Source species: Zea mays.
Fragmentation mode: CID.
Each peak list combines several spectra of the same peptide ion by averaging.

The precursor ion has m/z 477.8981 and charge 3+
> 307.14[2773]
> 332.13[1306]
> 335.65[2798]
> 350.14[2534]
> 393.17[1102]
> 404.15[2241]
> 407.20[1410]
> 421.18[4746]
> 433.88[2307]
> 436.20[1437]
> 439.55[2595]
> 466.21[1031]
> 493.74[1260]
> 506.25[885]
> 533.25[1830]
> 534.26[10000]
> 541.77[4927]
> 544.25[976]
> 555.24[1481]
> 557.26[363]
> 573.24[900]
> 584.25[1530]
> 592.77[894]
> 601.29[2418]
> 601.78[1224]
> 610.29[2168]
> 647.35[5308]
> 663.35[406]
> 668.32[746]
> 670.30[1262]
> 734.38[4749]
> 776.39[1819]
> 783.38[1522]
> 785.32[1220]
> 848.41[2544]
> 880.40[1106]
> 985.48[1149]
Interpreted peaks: [(307.14, "y2 +C(cam)K"), (421.18, "y3 +N"), (534.26, "y4 +L"), (647.35, "y5 +L"), (734.38, "y6 +S"), (848.41, "y7 +N"), (985.48, "y8 +H"), (541.77, "y9++ +P"), (610.29, "y10++ +H"), (407.20, "y10+++"), (439.55, "y11+++ +P"), (350.14, "b3 +DPH"), (584.25, "b5 +PH"), (785.32, "b7 +NS"), (393.17, "b7++"), (506.25, "b9++ +LL"), (404.15, "y3-NH3"), (533.25, "y9-NH3++"), (601.29, "y10-H2O++"), (601.78, "y10-NH3++"), (332.13, "b3-H2O"), (880.40, "b8-H2O"), (670.30, "int(PHPHNS)")]
Proposed peptides:
1. DPHPHNSLLNC(cam)K, very strong, 99%
Elemental formula: C60H94N20O19S | Calculated mass: 1430.6725 Da | Intensity explained: 77%